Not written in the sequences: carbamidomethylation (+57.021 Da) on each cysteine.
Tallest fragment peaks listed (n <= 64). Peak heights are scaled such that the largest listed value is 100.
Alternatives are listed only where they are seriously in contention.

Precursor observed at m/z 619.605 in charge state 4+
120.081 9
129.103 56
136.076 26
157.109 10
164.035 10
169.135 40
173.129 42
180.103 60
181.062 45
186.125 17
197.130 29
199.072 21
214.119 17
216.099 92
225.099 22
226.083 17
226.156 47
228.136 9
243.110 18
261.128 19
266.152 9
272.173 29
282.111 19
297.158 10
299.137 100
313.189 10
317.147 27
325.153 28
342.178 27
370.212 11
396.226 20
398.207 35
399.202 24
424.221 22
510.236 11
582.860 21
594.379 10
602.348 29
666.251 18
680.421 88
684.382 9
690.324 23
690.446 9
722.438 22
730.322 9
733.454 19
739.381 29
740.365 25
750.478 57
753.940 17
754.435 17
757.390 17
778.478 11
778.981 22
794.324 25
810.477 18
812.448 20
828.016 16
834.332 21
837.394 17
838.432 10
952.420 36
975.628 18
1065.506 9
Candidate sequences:
1. SQTVQNVVLM[Oxidation]PVSTPKPPKRPR | fairly confident
Modifications: oxidation on M10 | Elemental formula: C108H187N33O31S | Calculated mass: 2474.3791 Da | Bonds covered: 9 of 21 | Measured neutral mass: 2474.391 Da | Residues the ladder does not order: S1-Q2, V4-V7, P11-T14, P15-K16, P17-R20, P21-R22
Matched peaks: 299.137 (b(3)-H2O) | 216.099 (b(2)) | 680.421 (y(12)++) | 750.478 (y(6)) | 398.207 (b(4)-H2O) | 272.173 (y(2)) | 739.381 (b(7)-H2O) | 317.147 (b(3)) | 342.178 (internal-VQN) | 740.365 (b(7)-NH3) | 199.072 (b(2)-NH3) | 733.454 (y(6)-NH3) | 975.628 (y(8)) | 810.477 (y(14)++) | 754.435 (y(13)++ iso1) | 757.390 (b(7)) | 753.940 (y(13)++) | 778.478 (y(14)-CH4SO++) | 313.189 (internal-NVV) | 157.109 (y(1)-H2O)

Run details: Sample: Homo sapiens. Protein cleavage by trypsin. Acquired with HCD fragmentation.